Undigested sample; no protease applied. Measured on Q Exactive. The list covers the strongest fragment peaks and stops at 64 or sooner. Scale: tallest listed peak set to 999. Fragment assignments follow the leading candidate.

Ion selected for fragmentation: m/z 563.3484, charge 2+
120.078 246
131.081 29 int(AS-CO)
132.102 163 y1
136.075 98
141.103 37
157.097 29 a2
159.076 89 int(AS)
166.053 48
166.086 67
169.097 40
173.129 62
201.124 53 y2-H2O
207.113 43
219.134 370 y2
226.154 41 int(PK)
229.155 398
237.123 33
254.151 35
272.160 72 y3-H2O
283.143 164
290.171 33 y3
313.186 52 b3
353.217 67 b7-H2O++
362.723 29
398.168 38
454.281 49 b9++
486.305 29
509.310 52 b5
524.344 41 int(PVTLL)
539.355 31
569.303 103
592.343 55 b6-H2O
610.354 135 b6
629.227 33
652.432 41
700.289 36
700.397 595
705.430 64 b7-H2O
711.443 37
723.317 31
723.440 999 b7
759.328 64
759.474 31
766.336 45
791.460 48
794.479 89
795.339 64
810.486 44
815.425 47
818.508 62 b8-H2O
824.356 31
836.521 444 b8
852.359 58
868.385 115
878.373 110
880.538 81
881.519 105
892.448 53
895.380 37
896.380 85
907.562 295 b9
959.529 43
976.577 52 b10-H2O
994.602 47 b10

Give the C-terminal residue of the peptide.
Leucine or isoleucine [L/I].

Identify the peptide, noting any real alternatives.
- SPKPVTLLASL: 0.99

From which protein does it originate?
CCA tRNA nucleotidyltransferase 1, mitochondrial (TRNT1, Q96Q11), residues 289 to 299.

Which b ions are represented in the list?
b3, b5, b6, b7, b8, b9 and b10.

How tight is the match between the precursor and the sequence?
The computed m/z is 563.3475; the error is therefore +1.5 ppm.

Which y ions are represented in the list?
y1, y2 and y3.